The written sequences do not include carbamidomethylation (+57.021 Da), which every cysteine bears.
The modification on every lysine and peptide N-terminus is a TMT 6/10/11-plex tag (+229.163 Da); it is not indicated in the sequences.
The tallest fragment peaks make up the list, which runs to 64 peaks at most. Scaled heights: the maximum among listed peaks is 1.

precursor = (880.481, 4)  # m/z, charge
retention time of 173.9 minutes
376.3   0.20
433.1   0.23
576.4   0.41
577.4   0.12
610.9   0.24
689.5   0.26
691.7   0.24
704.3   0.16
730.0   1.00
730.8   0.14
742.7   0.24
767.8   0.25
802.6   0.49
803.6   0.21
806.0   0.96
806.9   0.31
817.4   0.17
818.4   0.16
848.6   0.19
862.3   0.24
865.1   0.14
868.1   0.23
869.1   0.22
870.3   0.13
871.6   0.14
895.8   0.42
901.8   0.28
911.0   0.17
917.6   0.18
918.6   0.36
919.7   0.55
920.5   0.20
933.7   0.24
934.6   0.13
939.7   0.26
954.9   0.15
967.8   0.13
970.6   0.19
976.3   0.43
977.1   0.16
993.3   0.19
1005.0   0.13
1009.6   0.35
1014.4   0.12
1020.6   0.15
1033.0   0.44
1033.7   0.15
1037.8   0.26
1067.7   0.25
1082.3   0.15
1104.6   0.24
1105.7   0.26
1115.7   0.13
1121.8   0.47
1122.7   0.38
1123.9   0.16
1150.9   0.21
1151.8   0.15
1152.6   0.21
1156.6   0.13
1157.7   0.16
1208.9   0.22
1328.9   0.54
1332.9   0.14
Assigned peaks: 730.0 b13+++, 806.0 b15+++, 802.6 b8++, 918.6 y8, 691.7 b12+++, 1104.6 y9, 433.1 b3++, 868.1 b16+++, 1150.9 b14++, 817.4 y7, 977.1 b19+++, 704.3 y6
Best candidate: NKYPALTKPENQDIDWTLLEGETR
Probability: 0.99
Modifications: only the fixed ones
Matched intensity: 27%
Cleavages seen: 10 of 23
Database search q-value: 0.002
Protein match: Plastin-3 (Pls3, Q63598)
Taxon: Rattus norvegicus
Neutral mass: 3517.895 Da
Cleavage: one end was not made by the enzyme
Stretches of unproven order: N1-Y3, P4-K8, P9-Q12, E20-R24

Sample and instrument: The origin of the sample is Rattus norvegicus. Sample details: strain: Han Wistar (RjHan:WI); time: 12 weeks on diet; diet: CDAA and CSAA animals mixed in one TMT plex. The proteins were cleaved with trypsin. The peptide ions were fragmented by CID; the mass spectrometer was Orbitrap Fusion Lumos. The fragment scans are low resolution (about ±0.5 m/z).